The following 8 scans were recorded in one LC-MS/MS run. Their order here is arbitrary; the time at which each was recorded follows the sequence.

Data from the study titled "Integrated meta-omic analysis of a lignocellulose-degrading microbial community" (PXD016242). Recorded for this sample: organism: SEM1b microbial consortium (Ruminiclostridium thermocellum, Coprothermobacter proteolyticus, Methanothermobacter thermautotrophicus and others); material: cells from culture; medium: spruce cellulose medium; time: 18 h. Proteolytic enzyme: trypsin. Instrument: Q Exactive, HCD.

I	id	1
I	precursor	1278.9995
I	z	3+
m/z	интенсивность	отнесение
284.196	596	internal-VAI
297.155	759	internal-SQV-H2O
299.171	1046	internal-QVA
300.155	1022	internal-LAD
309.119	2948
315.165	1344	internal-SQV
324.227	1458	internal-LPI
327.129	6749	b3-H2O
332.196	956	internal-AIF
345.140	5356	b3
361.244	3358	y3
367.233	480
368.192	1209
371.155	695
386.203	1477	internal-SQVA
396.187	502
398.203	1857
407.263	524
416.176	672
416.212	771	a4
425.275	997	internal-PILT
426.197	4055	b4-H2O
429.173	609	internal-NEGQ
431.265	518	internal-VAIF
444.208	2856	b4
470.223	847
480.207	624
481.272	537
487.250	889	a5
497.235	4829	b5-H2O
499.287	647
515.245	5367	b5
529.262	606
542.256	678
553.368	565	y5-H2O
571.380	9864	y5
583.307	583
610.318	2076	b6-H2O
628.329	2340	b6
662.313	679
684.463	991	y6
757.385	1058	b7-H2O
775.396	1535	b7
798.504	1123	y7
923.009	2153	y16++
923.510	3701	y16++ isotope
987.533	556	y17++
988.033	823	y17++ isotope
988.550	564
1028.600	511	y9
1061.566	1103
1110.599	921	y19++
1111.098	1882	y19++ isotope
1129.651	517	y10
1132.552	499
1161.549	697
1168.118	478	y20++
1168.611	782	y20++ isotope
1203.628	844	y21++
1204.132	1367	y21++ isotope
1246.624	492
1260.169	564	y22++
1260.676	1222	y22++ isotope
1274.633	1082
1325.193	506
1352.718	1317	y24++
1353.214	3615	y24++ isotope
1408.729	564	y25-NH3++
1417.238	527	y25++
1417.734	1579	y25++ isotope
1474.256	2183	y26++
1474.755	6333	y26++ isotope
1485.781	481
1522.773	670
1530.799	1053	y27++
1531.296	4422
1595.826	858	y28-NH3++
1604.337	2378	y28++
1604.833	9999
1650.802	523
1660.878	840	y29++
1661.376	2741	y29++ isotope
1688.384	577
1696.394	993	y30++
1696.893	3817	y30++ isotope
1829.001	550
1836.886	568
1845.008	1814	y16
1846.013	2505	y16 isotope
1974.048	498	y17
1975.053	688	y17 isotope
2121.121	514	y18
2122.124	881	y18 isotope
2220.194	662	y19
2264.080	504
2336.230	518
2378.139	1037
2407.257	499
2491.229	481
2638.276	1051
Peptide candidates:
- ESQVAIFINEGQLADVFEPGRYELTTENLPILTK (almost certain)
RT (min): 57.4

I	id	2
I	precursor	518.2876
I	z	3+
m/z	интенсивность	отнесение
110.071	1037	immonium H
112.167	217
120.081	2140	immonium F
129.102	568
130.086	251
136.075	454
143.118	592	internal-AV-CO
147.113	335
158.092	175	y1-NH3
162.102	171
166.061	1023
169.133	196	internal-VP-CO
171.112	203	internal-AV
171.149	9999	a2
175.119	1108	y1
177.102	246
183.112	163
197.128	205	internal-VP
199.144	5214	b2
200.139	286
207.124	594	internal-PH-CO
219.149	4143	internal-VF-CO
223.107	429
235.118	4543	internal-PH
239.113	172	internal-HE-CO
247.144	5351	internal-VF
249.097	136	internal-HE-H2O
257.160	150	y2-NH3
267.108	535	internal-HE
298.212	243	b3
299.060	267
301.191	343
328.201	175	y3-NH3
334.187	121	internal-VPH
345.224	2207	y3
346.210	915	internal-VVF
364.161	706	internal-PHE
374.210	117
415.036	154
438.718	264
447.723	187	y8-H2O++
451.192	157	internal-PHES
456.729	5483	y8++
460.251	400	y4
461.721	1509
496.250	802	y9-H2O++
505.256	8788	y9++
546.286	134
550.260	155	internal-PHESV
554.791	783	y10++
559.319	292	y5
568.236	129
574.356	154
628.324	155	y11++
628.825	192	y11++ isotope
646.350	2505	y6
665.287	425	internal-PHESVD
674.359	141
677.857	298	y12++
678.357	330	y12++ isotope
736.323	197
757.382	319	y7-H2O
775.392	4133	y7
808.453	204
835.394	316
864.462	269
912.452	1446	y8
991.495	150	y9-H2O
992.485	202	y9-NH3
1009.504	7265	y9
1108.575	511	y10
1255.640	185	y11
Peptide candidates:
- VVVFVPHESVDAVR (almost certain)
RT (min): 18.5

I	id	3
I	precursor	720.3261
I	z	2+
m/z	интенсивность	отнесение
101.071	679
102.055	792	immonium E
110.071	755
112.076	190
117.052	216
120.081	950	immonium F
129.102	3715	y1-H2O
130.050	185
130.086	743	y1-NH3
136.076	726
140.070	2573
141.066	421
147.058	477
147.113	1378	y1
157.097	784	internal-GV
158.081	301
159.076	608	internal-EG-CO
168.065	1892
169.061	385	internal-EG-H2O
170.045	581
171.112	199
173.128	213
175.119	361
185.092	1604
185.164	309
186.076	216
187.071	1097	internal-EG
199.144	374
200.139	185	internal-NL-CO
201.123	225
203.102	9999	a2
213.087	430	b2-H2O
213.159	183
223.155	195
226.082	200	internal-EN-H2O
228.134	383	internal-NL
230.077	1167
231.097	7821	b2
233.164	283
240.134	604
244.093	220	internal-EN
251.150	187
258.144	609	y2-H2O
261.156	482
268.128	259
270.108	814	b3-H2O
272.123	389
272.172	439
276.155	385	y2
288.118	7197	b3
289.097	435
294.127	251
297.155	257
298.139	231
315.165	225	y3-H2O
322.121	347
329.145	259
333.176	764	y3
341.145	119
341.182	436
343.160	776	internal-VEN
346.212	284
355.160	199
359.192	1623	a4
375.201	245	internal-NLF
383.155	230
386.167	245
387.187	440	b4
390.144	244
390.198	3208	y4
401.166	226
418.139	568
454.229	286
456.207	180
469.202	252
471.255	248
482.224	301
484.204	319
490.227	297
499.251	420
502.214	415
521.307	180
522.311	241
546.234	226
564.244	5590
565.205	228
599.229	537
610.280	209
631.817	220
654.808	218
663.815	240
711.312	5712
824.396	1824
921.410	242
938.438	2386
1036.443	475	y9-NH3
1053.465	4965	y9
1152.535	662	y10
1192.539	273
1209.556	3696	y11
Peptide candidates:
- TEGVENLFC[Carbamidomethyl]GGEK (highly likely)
RT (min): 19.7

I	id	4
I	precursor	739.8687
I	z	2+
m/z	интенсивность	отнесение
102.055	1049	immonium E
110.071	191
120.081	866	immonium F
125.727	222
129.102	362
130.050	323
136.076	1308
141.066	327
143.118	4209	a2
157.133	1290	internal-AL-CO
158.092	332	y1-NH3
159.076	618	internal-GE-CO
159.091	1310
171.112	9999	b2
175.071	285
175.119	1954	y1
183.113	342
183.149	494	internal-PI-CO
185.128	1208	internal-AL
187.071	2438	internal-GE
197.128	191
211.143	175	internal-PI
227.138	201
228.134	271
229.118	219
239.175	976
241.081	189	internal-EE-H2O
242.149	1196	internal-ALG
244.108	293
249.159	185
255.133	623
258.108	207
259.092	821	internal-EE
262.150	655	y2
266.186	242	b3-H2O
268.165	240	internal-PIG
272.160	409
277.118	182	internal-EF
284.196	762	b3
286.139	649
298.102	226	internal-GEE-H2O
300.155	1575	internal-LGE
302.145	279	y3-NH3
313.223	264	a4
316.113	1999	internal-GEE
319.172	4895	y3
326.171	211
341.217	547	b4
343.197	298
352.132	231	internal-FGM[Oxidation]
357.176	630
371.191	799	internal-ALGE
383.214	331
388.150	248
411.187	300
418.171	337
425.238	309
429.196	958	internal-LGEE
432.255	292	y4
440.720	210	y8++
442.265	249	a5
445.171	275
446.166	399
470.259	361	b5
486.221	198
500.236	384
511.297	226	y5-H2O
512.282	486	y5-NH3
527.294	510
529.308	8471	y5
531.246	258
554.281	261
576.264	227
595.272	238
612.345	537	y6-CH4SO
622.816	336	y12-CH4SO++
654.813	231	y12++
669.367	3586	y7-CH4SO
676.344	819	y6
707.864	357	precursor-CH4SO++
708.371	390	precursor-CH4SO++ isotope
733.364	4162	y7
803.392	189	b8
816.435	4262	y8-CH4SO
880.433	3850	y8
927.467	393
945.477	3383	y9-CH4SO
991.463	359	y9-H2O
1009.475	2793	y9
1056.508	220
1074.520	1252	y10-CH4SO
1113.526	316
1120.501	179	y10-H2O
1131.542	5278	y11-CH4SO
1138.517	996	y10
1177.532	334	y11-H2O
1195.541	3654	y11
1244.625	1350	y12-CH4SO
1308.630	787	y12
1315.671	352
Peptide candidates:
- VALGEEFGM[Oxidation]PIGSR (almost certain)
RT (min): 22.2

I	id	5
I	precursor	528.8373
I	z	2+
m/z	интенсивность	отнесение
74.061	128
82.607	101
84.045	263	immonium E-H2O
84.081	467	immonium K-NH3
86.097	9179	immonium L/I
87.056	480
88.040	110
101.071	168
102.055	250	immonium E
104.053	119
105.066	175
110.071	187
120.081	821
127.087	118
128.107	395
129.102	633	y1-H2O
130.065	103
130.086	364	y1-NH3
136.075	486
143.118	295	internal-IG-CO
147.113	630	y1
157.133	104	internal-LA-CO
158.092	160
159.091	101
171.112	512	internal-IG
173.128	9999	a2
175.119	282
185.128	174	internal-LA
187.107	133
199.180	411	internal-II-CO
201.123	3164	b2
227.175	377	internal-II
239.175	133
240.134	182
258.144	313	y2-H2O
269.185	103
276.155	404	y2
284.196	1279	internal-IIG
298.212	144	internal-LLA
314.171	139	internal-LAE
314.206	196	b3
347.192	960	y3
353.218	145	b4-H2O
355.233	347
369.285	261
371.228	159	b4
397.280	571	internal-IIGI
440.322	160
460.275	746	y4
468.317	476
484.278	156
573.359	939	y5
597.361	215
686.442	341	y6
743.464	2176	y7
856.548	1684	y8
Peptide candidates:
- SIIGILLAEK (almost certain)
RT (min): 39.5

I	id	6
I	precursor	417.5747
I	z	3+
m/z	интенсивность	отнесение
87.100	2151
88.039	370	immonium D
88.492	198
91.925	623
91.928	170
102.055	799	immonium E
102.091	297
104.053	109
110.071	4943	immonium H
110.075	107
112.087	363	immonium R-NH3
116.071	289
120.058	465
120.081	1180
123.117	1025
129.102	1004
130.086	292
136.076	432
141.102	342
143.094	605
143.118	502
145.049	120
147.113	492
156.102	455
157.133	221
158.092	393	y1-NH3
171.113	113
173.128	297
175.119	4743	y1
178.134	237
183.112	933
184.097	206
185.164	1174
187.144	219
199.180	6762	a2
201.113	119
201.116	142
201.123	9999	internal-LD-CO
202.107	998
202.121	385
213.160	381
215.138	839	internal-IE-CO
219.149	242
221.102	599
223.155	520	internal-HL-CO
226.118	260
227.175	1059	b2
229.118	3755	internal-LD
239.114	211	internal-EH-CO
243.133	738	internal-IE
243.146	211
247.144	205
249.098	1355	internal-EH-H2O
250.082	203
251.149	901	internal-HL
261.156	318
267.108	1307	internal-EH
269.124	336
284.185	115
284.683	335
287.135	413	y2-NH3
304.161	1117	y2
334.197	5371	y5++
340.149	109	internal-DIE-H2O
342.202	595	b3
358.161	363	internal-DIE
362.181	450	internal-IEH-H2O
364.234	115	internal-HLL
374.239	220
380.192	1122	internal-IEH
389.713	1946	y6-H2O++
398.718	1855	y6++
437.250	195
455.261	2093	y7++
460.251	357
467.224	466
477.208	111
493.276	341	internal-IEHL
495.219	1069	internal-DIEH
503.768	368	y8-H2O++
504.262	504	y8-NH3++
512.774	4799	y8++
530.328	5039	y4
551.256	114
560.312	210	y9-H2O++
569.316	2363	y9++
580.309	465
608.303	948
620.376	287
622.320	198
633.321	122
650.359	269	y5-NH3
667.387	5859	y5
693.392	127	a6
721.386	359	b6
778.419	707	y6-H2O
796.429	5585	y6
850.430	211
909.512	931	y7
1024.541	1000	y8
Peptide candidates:
- ILDIEHLLER (almost certain)
RT (min): 35.0

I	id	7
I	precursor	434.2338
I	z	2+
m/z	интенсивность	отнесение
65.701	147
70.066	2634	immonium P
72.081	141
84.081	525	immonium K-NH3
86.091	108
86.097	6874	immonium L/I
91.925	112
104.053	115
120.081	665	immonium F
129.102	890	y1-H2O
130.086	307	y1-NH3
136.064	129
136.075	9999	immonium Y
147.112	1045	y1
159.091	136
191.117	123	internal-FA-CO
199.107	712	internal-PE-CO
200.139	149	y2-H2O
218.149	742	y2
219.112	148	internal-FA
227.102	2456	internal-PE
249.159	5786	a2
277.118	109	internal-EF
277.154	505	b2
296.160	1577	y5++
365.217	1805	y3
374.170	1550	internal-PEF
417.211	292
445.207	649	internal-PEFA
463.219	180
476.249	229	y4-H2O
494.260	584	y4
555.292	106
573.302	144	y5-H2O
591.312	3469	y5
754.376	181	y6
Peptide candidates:
- LYPEFAK (almost certain)
RT (min): 16.1

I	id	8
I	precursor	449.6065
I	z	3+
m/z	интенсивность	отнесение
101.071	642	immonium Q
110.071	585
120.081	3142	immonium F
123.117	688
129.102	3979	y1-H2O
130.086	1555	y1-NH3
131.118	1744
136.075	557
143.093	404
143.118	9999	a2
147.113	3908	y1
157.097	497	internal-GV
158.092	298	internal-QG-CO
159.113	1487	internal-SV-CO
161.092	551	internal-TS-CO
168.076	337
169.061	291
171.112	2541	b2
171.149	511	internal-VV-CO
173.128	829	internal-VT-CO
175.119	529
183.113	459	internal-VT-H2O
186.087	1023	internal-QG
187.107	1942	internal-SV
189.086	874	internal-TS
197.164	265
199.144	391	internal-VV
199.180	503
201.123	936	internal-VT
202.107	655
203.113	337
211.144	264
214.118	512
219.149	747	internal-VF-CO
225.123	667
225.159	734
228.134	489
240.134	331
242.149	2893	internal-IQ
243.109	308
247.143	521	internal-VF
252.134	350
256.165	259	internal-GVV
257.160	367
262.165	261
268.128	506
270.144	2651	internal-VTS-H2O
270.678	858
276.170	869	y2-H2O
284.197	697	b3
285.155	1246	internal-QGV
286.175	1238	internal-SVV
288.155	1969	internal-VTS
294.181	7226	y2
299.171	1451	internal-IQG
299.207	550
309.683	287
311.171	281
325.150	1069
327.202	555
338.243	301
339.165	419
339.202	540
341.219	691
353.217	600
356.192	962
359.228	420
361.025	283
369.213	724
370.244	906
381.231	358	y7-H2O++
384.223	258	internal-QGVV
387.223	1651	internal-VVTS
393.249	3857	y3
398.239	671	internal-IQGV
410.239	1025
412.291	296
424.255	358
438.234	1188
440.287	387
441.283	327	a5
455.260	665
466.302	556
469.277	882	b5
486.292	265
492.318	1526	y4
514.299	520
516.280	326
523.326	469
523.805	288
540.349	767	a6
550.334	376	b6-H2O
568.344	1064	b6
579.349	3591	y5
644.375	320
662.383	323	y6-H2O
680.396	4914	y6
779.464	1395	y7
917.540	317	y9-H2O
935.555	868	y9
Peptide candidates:
- GLIQGVVTSVVFK (almost certain)
RT (min): 37.9